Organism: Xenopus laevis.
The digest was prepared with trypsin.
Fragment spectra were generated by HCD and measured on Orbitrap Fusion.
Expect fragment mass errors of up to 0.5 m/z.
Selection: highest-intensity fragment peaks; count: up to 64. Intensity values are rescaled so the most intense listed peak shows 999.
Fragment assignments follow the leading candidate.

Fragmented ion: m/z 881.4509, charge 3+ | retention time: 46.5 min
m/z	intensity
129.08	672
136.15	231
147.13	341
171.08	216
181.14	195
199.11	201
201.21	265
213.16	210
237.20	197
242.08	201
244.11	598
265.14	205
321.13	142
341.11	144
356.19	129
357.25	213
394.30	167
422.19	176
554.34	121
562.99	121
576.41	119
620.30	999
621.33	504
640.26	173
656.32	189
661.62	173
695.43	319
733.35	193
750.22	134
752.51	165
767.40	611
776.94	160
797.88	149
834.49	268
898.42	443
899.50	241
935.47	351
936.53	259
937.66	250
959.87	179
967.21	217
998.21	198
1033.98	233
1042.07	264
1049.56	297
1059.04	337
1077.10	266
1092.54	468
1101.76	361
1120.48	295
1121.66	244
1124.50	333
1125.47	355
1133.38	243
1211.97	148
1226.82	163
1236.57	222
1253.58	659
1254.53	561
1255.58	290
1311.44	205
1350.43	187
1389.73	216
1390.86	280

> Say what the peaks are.
147.13: y1, 422.19: y3, 620.30: y5, 733.35: y6, 834.49: y7, 935.47: y8, 1049.56: y9, 1120.48: y10, 1389.73: y13, 695.43: y13++, 898.42: b8, 1124.50: b10, 562.99: b10++, 1253.58: b11, 797.88: b15++, 129.08: y1-H2O, 1236.57: b11-NH3, 621.33: y5 M+1, 899.50: b8 M+1, 936.53: y8 M+1, 1121.66: y10 M+1, 1254.53: b11 M+1

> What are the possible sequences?
EALQATRQPEEPTAANTTLPTQFK
Match confidence: 0.99
Other candidates: none found

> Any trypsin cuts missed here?
1 left uncut: after R7.

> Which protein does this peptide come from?
Negative elongation factor A (nelfa.L, A0A1L8HT19), residues 351 to 374.